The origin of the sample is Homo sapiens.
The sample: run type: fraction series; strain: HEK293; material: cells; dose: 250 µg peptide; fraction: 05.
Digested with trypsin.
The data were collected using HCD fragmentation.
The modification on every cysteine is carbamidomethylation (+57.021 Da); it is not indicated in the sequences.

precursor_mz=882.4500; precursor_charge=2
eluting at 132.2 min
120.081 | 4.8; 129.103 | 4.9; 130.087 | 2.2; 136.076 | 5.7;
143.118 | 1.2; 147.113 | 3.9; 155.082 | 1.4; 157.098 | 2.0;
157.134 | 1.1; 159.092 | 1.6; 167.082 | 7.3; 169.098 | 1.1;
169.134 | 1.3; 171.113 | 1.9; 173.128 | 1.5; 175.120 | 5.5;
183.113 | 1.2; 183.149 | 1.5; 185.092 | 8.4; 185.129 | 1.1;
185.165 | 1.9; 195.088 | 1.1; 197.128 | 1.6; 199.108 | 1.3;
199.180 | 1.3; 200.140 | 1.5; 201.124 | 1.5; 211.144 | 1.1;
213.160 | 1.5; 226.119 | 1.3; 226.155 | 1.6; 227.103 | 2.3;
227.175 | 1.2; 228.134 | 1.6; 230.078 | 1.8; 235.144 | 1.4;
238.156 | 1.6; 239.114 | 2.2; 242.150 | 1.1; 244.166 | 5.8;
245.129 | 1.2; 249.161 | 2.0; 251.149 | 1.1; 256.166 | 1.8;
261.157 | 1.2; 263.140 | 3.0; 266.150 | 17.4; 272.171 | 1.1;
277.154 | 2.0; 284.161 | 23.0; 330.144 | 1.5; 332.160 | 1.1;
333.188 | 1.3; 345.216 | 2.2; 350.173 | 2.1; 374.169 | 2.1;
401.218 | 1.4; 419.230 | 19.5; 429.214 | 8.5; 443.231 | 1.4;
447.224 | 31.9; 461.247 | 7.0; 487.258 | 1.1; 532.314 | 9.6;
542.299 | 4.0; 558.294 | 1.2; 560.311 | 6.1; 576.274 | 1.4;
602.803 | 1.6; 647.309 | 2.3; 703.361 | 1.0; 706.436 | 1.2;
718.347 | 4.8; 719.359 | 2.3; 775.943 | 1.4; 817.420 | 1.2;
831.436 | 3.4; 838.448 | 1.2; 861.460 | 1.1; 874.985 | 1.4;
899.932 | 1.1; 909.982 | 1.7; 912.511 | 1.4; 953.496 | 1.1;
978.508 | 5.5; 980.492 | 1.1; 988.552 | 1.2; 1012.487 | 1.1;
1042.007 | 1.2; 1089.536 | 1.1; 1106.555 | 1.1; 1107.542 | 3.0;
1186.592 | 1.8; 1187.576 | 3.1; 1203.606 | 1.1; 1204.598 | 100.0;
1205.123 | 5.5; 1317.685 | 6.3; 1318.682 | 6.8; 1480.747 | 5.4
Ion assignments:
* 120.081 = Imm-F
* 136.076 = Imm-Y
* 157.098 = a2
* 157.134 = IA-CO internal
* 167.082 = b2-H2O
* 175.120 = y1
* 183.149 = IP-CO internal
* 185.092 = b2
* 185.129 = IA internal
* 199.108 = PE-CO internal
* 211.144 = IP internal
* 227.103 = PE internal
* 235.144 = VY-CO internal
* 249.161 = YI-CO internal
* 256.166 = a3
* 263.140 = VY internal
* 266.150 = b3-H2O
* 277.154 = YI internal
* 284.161 = b3
* 332.160 = SVY-H2O internal
* 333.188 = y3
* 350.173 = SVY internal
* 374.169 = PEF internal
* 419.230 = a4
* 429.214 = b4-H2O
* 443.231 = y4-H2O
* 447.224 = b4
* 461.247 = y4
* 487.258 = IPEF internal
* 532.314 = a5
* 542.299 = b5-H2O
* 558.294 = PEFIA internal
* 560.311 = b5
* 576.274 = y5
* 602.803 = y11 2+
* 647.309 = y6
* 718.347 = y7
* 831.436 = y8
* 978.508 = y9
* 1089.536 = y10-H2O
* 1107.542 = y10
* 1186.592 = y11-H2O
* 1187.576 = y11-NH3
* 1204.598 = y11
* 1317.685 = y12
* 1318.682 = y12 isotope
* 1480.747 = y13
Proposed sequence: PSVYIPEFIAAN(deam)QSAR
Confidence: 98%
Chemical formula: C80H122N20O25 | Precursor mass error: -2.0 ppm | Matched intensity: 79% | Protein: Inositol-3-phosphate synthase 1 (ISYNA1, Q9NPH2) | Position in protein: 176-191 | Organism: Homo sapiens | Residues whose order the peaks leave open: P1-S2, S14-A15